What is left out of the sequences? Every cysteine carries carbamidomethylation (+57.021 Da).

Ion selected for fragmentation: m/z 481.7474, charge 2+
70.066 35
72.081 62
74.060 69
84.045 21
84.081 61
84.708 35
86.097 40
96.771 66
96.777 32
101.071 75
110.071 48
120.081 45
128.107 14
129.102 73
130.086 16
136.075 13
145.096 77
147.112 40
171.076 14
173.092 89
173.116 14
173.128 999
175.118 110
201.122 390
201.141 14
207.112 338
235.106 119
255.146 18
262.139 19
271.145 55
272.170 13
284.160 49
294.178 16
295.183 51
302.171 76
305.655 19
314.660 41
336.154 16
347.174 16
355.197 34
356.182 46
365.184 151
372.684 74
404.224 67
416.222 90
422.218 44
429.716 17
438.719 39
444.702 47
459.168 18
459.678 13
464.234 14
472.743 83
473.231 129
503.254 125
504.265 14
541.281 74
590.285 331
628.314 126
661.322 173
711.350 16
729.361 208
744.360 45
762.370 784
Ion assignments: 175.118 (y1 +R) | 272.170 (y2 +P) | 416.222 (y4 +GS) | 503.254 (y5 +S) | 590.285 (y6 +S) | 661.322 (y7 +A) | 762.370 (y8 +T) | 201.122 (b2 +TV) | 302.171 (b3 +T) | 255.146 (y2-NH3) | 744.360 (y8-H2O) | 372.684 (y8-H2O++) | 422.218 (y9-H2O++) | 284.160 (b3-H2O) | 355.197 (b4-H2O) | 74.060 (a1) | 173.128 (a2) | 472.743 (p-H2O++) | 473.231 (p-NH3++) | 145.096 (internal TA-CO) | 173.092 (internal TA) | 70.066 (P immonium) | 72.081 (V immonium)
Likeliest peptide: TVTASSGSPR
Certainty: 99%
PTMs: none
Chemical formula: C38H67N13O16
Precursor error: -2.7 ppm
Matched intensity: 64%
Order not shown by the fragments: T1-V2, G7-S8

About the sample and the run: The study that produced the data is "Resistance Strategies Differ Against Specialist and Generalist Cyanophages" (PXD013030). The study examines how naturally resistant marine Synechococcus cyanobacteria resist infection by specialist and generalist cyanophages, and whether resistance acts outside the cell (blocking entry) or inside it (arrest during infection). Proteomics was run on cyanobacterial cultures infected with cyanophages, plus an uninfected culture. Digestion enzyme: trypsin. MS2 spectra: HCD, acquired on Q Exactive.